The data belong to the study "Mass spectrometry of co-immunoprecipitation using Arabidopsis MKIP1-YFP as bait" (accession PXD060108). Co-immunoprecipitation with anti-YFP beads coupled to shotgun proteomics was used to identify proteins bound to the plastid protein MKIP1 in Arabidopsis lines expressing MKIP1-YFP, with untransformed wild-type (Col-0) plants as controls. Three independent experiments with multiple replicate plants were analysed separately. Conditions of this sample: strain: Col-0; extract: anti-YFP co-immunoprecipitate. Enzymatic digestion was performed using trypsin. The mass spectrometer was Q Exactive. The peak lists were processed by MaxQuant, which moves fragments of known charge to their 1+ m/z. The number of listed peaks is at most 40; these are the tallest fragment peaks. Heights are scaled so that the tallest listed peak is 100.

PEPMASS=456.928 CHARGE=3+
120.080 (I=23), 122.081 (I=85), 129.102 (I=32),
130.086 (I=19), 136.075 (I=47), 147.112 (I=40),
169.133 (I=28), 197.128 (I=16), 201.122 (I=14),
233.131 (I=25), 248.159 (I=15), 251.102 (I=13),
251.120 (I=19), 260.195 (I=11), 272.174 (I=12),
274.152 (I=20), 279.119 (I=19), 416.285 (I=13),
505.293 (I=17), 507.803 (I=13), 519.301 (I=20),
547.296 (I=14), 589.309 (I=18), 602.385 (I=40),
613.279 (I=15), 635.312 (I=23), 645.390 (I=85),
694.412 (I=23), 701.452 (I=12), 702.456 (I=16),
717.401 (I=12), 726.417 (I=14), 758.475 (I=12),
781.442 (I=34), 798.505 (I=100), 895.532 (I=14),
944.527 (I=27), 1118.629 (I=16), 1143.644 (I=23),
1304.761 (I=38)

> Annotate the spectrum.
645.390: y6, 147.112: y1, 129.102: y1-H2O, 944.527: b9-CH4SO, 233.131: a2, 130.086: y1-NH3, 505.293: y9 2+, 197.128: b2-CH4SO, 248.159: y2, 895.532: y8, 547.296: b5-CH4SO, 717.401: b7-CH4SO, 758.475: y7

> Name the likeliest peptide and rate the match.
M[+15.9949]LVNHLGLNLTK
Confidence: 99%

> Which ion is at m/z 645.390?
m/z 645.390 = y6; the last 6 residues (GLNLTK), charge 1+.

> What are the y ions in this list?
y1, y2, y6, y7, y8 and y9.

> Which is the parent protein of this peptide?
Probable inactive ATP-dependent zinc metalloprotease FTSHI 5, chloroplastic (FTSHI5, F4J3N2), residues 1049 to 1060 (shared; other genes: 4).